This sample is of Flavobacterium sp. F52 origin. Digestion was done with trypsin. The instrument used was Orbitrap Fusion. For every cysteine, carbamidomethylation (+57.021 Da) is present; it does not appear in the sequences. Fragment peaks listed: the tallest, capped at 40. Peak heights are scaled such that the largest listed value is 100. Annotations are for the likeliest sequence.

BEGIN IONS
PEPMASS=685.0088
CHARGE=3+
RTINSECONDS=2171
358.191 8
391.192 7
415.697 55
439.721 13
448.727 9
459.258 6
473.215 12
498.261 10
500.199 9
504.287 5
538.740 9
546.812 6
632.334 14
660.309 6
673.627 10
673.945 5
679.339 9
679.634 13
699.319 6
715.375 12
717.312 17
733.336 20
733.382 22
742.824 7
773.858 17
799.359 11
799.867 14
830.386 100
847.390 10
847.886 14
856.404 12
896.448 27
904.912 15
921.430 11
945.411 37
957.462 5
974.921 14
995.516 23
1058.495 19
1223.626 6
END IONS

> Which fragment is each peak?
733.336 -> y7, 830.386 -> y8 +P, 415.697 -> y8^2, 945.411 -> y9 +D, 473.215 -> y9^2, 1058.495 -> y10 +L, 391.192 -> b3 +KFD, 632.334 -> b5 +IQ, 733.382 -> b6 +T, 896.448 -> b7 +Y, 448.727 -> b7^2, 995.516 -> b8 +V, 498.261 -> b8^2, 1223.626 -> b10 +LD, 715.375 -> b6-H2O, 358.191 -> b6-H2O^2, 439.721 -> b7-H2O^2, 500.199 -> PSDEA internal

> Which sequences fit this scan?
KFDIQTYVLDPSDEAPSK, probability 99%